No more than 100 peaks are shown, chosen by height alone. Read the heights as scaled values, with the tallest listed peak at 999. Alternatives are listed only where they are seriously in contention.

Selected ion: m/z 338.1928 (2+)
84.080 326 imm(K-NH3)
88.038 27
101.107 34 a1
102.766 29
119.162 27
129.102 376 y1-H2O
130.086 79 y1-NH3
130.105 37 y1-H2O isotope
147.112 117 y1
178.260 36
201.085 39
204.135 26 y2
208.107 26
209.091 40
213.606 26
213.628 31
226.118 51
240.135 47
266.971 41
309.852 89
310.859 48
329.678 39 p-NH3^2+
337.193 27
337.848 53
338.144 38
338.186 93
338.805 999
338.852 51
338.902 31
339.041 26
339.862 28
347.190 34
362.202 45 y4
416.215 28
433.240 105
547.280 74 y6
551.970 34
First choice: KGQSAGK (confident)
Mods: none | Elemental formula: C27H50N10O10 | Calculated monoisotopic mass: 674.3711 Da | Intensity explained: 35% | Order not shown by the fragments: G2-Q3, S4-A5

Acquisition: Sample details: organism: Saccharomyces cerevisiae. The enzyme used for digestion was trypsin. MS/MS fragmentation: HCD.